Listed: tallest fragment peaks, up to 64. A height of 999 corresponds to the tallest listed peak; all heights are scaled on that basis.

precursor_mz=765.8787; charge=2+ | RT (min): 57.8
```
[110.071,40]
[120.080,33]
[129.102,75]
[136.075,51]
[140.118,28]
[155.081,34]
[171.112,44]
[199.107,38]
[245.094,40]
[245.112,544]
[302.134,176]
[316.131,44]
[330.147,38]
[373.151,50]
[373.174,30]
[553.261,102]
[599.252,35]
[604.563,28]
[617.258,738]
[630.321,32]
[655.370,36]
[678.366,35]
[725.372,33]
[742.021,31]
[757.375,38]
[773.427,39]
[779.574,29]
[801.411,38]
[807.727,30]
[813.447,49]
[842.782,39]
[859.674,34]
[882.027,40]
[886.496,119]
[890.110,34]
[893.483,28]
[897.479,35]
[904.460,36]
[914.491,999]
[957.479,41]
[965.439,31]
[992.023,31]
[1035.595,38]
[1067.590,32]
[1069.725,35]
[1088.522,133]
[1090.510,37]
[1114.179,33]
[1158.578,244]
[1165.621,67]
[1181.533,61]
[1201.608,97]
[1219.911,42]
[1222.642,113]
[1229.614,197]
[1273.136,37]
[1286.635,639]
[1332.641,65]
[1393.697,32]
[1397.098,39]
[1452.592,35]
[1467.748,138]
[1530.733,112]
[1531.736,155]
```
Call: TPMLMRALPM[+15.9949]AGPE
Probability: 99%
Modifications: oxidation on M10
Formula: C65H111N17O19S3
Matched intensity: 77%
Bond coverage: 9 of 13
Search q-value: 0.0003
Precursor neutral mass: 1529.743 Da
Order taken from the database: T1-P2, R6-A7, P9-M10, P13-E14
Identified fragments:
```
[110.071,40] "unknown"
[120.080,33] "unknown"
[129.102,75] "unknown"
[136.075,51] "unknown"
[140.118,28] "unknown"
[155.081,34] "int(GP)"
[171.112,44] "a2"
[199.107,38] "b2"
[245.094,40] "int(PM[+15.9949])"
[245.112,544] "y2"
[302.134,176] "y3"
[316.131,44] "int(PM[+15.9949]A)"
[330.147,38] "b3"
[373.151,50] "int(PM[+15.9949]AG)"
[373.174,30] "y4"
[553.261,102] "y6-CH4SO"
[599.252,35] "y6-H2O"
[604.563,28] "unknown"
[617.258,738] "y6"
[630.321,32] "unknown"
[655.370,36] "unknown"
[678.366,35] "unknown"
[725.372,33] "unknown"
[742.021,31] "unknown"
[757.375,38] "unknown"
[773.427,39] "unknown"
[779.574,29] "unknown"
[801.411,38] "b7"
[807.727,30] "unknown"
[813.447,49] "unknown"
[842.782,39] "unknown"
[859.674,34] "unknown"
[882.027,40] "unknown"
[886.496,119] "a8"
[890.110,34] "unknown"
[893.483,28] "y9-CH4SO"
[897.479,35] "unknown"
[904.460,36] "unknown"
[914.491,999] "b8"
[957.479,41] "y9"
[965.439,31] "unknown"
[992.023,31] "unknown"
[1035.595,38] "unknown"
[1067.590,32] "unknown"
[1069.725,35] "unknown"
[1088.522,133] "y10"
[1090.510,37] "unknown"
[1114.179,33] "unknown"
[1158.578,244] "b10"
[1165.621,67] "b11-CH4SO"
[1181.533,61] "unknown"
[1201.608,97] "y11"
[1219.911,42] "unknown"
[1222.642,113] "b12-CH4SO"
[1229.614,197] "b11"
[1273.136,37] "unknown"
[1286.635,639] "b12"
[1332.641,65] "y12"
[1393.697,32] "unknown"
[1397.098,39] "unknown"
[1452.592,35] "unknown"
[1467.748,138] "unknown"
[1530.733,112] "precursor"
[1531.736,155] "precursor M+1"
```

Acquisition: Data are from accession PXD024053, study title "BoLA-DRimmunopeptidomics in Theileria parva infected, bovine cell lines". Sample source (organism): Bos taurus. Cell lysis, BoLA-I depletion then BoLA-DR immunoaffinity capture (ILA-21), acid elution, RP-HPLC fractionation with odd/even pooling; nanoLC-MS/MS on PepMap C18, HCD top20 on Orbitrap Fusion Lumos or Q Exactive HF-X. The samples were not digested with a protease.